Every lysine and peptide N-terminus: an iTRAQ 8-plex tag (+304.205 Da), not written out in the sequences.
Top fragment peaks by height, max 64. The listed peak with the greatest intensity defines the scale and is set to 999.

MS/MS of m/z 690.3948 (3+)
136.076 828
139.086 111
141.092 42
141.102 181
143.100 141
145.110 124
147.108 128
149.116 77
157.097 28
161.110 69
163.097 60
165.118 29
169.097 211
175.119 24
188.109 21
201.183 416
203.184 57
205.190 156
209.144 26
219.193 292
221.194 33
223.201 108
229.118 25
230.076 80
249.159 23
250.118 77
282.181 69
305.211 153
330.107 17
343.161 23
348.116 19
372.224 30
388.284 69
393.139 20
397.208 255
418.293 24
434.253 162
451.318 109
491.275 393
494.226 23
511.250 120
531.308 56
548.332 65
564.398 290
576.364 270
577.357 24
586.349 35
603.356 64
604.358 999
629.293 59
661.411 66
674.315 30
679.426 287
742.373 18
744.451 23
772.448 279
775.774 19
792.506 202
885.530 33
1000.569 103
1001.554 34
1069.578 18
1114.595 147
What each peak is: 564.398 -> y2 +KL; 679.426 -> y3 +D; 792.506 -> y4 +L; 434.253 -> b1 +E; 491.275 -> b2 +G; 604.358 -> b3 +I; 772.448 -> b5 +PA; 885.530 -> b6 +L; 1114.595 -> b8 +DN; 661.411 -> y3-H2O; 586.349 -> b3-H2O; 576.364 -> a3; 744.451 -> a5; 141.102 -> internal-PA-CO; 169.097 -> internal-PA; 229.118 -> internal-LD; 230.076 -> internal-DN; 282.181 -> internal-IPA; 343.161 -> internal-LDN; 393.139 -> internal-DNY; 397.208 -> internal-PALD; 511.250 -> internal-PALDN; 548.332 -> internal-DK; 674.315 -> internal-PALDNY; 136.076 -> Imm-Y; 305.211 -> intact tag
Putative peptide: EGIPALDNYLDKL
Estimated confidence: 99%
Elemental formula: C80[13C]14H153N21[15N]2O28 | Monoisotopic mass: 2068.1666 Da | Mass error: -1.9 ppm | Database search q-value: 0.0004 | Observed mass: 2068.163 Da

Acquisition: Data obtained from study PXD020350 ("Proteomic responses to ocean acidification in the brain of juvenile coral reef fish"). Organism of origin: Acanthochromis polyacanthus. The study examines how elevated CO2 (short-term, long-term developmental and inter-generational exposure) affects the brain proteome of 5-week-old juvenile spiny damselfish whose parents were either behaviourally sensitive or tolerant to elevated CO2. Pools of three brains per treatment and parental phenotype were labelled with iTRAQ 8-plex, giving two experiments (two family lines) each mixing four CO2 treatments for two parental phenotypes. Conditions of this sample: material: whole brain; time: juvenile, 5 weeks old; extract: protein, tryptic peptides, SCX fractionated; mixed channels: control and elevated CO2 (short-term, long-term, inter-generational) for sensitive and tolerant parental phenotypes. Protease for the digest: trypsin. Data were collected on Q Exactive HF.